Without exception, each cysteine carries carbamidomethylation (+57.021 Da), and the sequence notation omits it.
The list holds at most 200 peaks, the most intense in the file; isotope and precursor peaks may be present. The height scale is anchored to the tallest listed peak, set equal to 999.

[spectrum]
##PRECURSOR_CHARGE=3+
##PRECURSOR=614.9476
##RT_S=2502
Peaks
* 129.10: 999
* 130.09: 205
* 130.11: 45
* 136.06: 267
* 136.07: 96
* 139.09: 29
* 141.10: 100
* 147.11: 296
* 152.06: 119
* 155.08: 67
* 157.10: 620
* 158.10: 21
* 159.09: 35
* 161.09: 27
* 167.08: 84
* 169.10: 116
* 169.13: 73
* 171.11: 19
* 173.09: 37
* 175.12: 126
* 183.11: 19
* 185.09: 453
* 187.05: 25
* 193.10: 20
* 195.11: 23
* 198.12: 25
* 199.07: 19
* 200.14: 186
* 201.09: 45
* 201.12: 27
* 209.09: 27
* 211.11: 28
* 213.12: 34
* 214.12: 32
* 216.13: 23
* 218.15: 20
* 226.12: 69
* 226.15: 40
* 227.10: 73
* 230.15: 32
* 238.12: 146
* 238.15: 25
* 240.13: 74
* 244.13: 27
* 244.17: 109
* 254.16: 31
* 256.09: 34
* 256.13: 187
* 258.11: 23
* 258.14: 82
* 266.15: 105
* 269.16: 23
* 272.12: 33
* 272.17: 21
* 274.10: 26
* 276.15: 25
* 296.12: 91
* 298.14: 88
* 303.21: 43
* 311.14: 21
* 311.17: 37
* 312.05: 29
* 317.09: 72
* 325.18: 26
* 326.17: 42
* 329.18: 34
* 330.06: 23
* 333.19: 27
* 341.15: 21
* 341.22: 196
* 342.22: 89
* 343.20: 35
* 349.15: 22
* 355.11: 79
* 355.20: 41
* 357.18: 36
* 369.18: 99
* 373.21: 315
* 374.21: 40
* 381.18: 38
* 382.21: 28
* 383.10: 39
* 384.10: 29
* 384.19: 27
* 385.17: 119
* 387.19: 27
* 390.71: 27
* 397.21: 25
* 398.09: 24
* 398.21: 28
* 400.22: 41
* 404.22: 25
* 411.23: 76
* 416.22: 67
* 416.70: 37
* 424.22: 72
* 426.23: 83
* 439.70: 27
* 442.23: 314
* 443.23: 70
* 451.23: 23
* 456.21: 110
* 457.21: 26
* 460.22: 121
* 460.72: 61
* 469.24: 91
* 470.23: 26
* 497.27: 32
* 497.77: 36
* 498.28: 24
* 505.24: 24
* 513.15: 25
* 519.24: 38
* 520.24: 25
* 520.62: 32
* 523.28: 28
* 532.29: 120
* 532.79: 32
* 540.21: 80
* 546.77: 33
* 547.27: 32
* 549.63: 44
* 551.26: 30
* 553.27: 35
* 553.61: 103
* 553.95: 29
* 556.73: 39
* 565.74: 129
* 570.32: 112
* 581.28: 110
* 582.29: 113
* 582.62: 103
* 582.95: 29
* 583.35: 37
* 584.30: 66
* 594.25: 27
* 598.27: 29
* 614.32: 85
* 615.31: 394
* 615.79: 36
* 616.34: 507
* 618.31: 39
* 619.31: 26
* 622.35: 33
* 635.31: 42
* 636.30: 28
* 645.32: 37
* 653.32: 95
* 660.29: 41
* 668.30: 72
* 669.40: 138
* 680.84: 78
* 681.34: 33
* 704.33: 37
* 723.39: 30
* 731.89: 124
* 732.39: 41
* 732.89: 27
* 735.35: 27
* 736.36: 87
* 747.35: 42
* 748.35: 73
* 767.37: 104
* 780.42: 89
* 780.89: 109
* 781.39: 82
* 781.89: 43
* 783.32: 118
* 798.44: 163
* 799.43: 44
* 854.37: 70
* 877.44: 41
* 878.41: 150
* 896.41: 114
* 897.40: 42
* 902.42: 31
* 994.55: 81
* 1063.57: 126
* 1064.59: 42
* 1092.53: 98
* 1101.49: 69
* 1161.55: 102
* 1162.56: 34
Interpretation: SPAEAKS(ph)PVEVKS(ph)PEK
Chance of being right: 0.99
Other candidates: -
Formula: C73H125N19O32P2
Precursor mass error: -0.2 ppm
Matched intensity: 51%
Bonds covered: 13 of 15
Protein: Neurofilament heavy polypeptide (Nefh, P16884)
Location: 750-765
Taxon: Rattus norvegicus
Neutral mass: 1841.821 Da
Peaks accounted for: [(129.10, "y1-H2O"), (130.09, "y1-NH3"), (130.11, "y1-H2O iso1"), (141.10, "int(PA-CO)"), (147.11, "y1"), (157.10, "a2"), (158.10, "a2 iso1"), (167.08, "b2-H2O"), (169.10, "int(PA)"), (173.09, "int(AE-CO)"), (185.09, "b2"), (200.14, "int(AK)"), (201.09, "int(AE)"), (209.09, "int(PE-H2O)"), (227.10, "int(PE)"), (238.12, "b3-H2O"), (256.13, "b3"), (258.14, "y2-H2O"), (272.12, "int(AEA)"), (276.15, "y2"), (298.14, "int(PAE)"), (311.17, "int(EAK-H2O)"), (326.17, "int(PVE)"), (329.18, "int(EAK)"), (355.20, "y3-H2O"), (357.18, "a4"), (369.18, "int(PAEA)"), (373.21, "y3"), (374.21, "y3 iso1"), (384.19, "y6++"), (385.17, "b4"), (400.22, "int(AEAK)"), (439.70, "y7-H2O++"), (442.23, "y4-H3PO4"), (456.21, "b5"), (457.21, "b5 iso1"), (497.27, "int(PAEAK)"), (540.21, "y4"), (546.77, "y9++"), (547.27, "y9++ iso1"), (570.32, "y5-H3PO4"), (581.28, "y10-H3PO4++"), (582.29, "precursor-H3PO4+++"), (582.62, "precursor-H3PO4+++ iso1"), (582.95, "precursor-H3PO4+++ iso2"), (584.30, "b6"), (645.32, "y11-H3PO4++"), (653.32, "b7-H3PO4"), (668.30, "y5"), (669.40, "y6-H3PO4"), (680.84, "y12-H3PO4++"), (681.34, "y12-H3PO4++ iso1"), (735.35, "b14-H3PO4++"), (767.37, "y6"), (780.89, "y14-H3PO4++"), (781.39, "y14-H3PO4++ iso1"), (781.89, "y14-H3PO4++ iso2"), (798.44, "y7-H3PO4"), (896.41, "y7"), (897.40, "y7 iso1"), (994.55, "y9-H3PO4"), (1092.53, "y9"), (1161.55, "y10-H3PO4"), (1162.56, "y10-H3PO4 iso1")]

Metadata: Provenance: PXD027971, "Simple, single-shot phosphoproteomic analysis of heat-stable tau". Organisms in this study: Macaca mulatta and Rattus norvegicus. Proteins were cut into peptides with trypsin. The data come from Q Exactive.